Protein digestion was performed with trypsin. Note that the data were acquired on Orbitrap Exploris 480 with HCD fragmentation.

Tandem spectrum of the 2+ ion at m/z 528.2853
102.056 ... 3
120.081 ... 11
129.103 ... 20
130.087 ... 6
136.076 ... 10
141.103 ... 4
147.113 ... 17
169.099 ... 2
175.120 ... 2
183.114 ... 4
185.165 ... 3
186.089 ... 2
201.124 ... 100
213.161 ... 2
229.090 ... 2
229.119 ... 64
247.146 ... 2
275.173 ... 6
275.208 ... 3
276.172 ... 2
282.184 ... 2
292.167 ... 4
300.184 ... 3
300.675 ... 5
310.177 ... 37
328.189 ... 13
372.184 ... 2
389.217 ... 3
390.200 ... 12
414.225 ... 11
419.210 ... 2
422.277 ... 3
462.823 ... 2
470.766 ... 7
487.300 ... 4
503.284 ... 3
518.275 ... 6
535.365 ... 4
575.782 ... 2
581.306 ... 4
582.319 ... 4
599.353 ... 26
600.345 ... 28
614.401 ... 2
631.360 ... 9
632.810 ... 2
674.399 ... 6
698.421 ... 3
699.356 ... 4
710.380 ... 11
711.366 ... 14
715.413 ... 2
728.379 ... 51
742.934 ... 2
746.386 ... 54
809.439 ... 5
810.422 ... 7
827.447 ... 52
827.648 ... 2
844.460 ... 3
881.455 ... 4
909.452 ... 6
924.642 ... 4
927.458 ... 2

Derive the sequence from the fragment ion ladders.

Precursor m/z 528.2853, charge 2+, neutral mass 1054.556 Da.

y ladder, read from the C-terminal end, beginning with water plus a proton (19.018):
y1 147.113: +128.095 = K
y2 310.177: +163.064 = Y
y4 581.306: +271.129 = a gap that may be D + R (this step gives no order)
y5 728.379: +147.073 = F
y6 827.447: +99.068 = V
Final y -> MH+: 228.12 = a gap that may be D + L/I, or E + V (this step gives no order)

b ions, from the N-terminus, starting at a proton (1.007):
b2 229.119: +228.112 = a gap that may be D + L/I, or E + V, or M + P (this step gives no order)
b3 328.189: +99.070 = V
b5 631.360: +303.171 = a gap that may be F + R (this step gives no order)
b6 746.386: +115.026 = D
b7 909.452: +163.066 = Y
End of the b ladder to MH+ - H2O: 128.10 = K

Joining the ladders at b 631.360 and y 581.306: 156.10 = R

Result: [228.112 Da]VFRDYK, incomplete where a mass is shown.

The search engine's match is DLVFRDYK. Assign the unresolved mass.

DL accounts for the 228.112 gap (calc. 228.111).
Whole peptide: calculated 1054.545 Da, measured 1054.556.

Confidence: 99%
Matched peaks: 147.113 y1 +K, 310.177 y2 +Y, 581.306 y4 +RD, 728.379 y5 +F, 827.447 y6 +V, 414.225 y6^2+, 470.766 y7^2+ +L, 229.119 b2 +DL, 328.189 b3 +V, 631.360 b5 +FR, 746.386 b6 +D, 909.452 b7 +Y, 129.103 y1-H2O, 130.087 y1-NH3, 292.167 y2-H2O, 809.439 y6-H2O, 810.422 y6-NH3, 201.124 a2, 881.455 a7, 185.165 LV-CO internal, 213.161 LV internal, 247.146 VF internal, 518.275 VFRD internal, 120.081 F immonium, 136.076 Y immonium